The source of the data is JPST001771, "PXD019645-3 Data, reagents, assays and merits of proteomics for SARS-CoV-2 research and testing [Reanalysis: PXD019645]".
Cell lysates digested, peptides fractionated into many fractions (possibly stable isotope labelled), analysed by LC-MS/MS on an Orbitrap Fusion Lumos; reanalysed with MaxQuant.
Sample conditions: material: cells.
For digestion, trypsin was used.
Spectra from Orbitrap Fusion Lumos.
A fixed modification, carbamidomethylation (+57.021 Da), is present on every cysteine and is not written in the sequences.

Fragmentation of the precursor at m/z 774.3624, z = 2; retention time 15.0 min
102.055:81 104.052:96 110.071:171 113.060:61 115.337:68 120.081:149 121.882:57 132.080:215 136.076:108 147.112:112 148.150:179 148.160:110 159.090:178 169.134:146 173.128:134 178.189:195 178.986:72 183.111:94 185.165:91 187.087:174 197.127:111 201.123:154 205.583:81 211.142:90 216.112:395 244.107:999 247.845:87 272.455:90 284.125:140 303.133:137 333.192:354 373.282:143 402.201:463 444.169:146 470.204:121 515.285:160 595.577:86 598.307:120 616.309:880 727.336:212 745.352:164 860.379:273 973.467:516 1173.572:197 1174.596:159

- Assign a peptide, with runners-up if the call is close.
    GWMSILDEPGEWK (prob. 0.99)

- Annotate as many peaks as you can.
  {"102.055": "imm E", "104.052": "imm M", "147.112": "y1", "159.090": "imm W", "173.128": "internal-SI-CO", "183.111": "internal-SI-H2O", "201.123": "internal-SI", "216.112": "a2", "244.107": "b2", "284.125": "internal-EPG", "333.192": "y2", "444.169": "b4-H2O", "470.204": "internal-PGEW", "616.309": "y5", "727.336": "y6-H2O", "745.352": "y6", "860.379": "y7", "973.467": "y8", "1173.572": "y10"}

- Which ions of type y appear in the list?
  y1, y2, y5, y6, y7, y8 and y10.